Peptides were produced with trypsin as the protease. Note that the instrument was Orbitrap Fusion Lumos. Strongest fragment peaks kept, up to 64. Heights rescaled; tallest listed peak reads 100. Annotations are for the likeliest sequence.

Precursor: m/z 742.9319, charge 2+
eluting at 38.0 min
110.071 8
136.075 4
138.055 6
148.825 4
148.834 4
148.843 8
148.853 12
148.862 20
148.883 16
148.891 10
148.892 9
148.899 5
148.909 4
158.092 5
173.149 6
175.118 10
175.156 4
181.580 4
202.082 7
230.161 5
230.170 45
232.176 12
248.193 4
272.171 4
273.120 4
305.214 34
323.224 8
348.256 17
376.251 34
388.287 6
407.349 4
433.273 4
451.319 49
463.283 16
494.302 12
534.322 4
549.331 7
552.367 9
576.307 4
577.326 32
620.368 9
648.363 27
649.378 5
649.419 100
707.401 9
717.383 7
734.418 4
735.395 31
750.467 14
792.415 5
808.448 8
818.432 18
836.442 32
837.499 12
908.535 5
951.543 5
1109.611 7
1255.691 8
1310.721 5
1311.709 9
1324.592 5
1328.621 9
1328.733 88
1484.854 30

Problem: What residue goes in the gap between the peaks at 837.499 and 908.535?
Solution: Gap 71.036: alanine (A), residue mass 71.037.

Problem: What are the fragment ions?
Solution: 451.319 [y1], 552.367 [y2], 649.419 [y3], 750.467 [y4], 837.499 [y5], 908.535 [y6], 1109.611 [y8], 376.251 [b1], 463.283 [b2], 577.326 [b3], 648.363 [b4], 735.395 [b5], 836.442 [b6], 717.383 [b5-H2O], 818.432 [b6-H2O], 348.256 [a1], 549.331 [a3], 620.368 [a4], 707.401 [a5], 808.448 [a6], 734.418 [parent-NH3++], 1484.854 [parent], 202.082 [int(SN)], 273.120 [int(SNA)], 305.214 [tag ion]

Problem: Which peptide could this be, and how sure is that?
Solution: [TMTpro]-ASNASTPTK[TMTpro]
Probability: 99%
Next best: none

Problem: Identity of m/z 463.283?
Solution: Assignment for m/z 463.283: b2, i.e. the first 2 residues (AS), charge 1+.